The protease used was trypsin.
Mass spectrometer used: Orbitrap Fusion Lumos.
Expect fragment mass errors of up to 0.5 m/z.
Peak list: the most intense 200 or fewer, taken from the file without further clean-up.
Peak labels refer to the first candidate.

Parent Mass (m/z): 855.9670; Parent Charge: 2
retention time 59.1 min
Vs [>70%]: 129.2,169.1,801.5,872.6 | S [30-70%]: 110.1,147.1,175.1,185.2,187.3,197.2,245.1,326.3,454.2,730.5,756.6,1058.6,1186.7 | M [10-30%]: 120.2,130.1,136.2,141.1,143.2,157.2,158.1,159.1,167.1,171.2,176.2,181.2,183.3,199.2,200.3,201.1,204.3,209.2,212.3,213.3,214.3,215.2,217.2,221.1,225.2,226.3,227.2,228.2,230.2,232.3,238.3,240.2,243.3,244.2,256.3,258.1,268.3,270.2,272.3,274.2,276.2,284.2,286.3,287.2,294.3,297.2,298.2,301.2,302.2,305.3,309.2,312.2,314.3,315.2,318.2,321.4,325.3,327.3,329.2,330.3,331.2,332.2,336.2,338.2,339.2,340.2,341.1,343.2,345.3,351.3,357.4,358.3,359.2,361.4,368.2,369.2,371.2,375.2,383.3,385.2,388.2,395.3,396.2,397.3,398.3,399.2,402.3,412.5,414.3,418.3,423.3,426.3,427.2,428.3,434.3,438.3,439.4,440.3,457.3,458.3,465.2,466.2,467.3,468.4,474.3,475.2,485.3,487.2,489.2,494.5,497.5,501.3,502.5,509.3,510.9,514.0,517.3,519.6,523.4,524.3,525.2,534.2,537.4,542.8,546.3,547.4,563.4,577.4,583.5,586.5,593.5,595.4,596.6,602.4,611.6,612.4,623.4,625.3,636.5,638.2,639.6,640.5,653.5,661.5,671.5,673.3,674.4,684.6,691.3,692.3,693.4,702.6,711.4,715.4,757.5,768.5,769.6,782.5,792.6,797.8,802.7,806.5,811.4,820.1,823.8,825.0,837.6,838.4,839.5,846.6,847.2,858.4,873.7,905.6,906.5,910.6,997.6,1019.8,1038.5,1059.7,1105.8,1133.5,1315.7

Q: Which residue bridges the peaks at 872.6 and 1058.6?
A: The spacing of 186.0 matches tryptophan (W), whose residue mass is 186.1.

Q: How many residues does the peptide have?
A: Its length is 17 residues.

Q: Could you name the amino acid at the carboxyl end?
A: Arginine, R.

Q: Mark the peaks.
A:
157.2: y1-H2O
159.1: immonium W
175.1: y1
274.2: y2
297.2: b3
331.2: y3
368.2: a4
396.2: b4
426.3: y4-H2O
501.3: y5
602.4: y6
730.5: y8
756.6: y15^2+
801.5: y9
802.7: y9 isotope
839.5: b7
847.2: precursor-H2O^2+
872.6: y10
873.7: y10 isotope
910.6: b8
1038.5: b10
1058.6: y11
1059.7: y11 isotope
1186.7: y12
1315.7: y13

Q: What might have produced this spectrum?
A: KAPVEQWAAGATGLGVR
Confidence in the match: 99%
Other contenders: none close